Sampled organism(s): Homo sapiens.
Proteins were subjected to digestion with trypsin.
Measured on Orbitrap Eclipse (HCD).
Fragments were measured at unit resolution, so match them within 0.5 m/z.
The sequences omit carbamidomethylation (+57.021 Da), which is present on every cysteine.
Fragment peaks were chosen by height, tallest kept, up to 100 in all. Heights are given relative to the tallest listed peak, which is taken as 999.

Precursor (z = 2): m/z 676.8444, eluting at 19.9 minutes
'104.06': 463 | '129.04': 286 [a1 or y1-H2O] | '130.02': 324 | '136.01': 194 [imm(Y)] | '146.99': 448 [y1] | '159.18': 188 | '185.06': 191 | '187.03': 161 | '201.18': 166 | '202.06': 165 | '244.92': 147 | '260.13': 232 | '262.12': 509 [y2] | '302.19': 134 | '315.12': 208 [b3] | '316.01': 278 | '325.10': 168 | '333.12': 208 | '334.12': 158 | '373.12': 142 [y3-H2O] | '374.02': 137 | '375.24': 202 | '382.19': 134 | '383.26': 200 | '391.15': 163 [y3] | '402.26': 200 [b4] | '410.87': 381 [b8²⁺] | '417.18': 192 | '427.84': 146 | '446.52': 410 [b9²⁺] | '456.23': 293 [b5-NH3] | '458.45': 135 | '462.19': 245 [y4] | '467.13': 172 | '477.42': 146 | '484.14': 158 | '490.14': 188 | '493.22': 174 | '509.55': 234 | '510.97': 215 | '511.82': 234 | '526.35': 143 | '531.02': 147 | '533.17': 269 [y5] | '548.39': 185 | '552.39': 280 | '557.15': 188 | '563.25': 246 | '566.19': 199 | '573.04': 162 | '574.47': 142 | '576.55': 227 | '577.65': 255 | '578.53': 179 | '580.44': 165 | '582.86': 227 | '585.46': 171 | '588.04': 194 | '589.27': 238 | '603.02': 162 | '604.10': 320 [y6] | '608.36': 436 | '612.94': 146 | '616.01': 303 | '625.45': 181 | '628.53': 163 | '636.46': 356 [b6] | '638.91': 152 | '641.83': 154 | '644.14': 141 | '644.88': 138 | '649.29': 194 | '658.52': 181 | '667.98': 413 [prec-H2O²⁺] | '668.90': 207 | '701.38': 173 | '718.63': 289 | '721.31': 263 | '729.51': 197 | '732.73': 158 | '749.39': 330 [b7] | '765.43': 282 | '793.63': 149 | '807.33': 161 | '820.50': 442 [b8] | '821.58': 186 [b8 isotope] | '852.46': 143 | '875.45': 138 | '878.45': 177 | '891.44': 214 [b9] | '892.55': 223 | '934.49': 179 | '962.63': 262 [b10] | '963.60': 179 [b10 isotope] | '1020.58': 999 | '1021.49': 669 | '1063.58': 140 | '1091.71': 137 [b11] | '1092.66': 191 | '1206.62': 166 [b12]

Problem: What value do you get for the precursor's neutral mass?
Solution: Neutral mass = 2 × (m/z − 1.00728) = 1351.674 Da.

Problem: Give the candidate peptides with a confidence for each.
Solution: RASSAYLAAAEDK
Conf.: 99%

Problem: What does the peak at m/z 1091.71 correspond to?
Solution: The peak at m/z 1091.71 belongs to b11, i.e. the first 11 residues (RASSAYLAAAE), charge 1+.

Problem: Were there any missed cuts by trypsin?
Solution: After R1; 1 in total.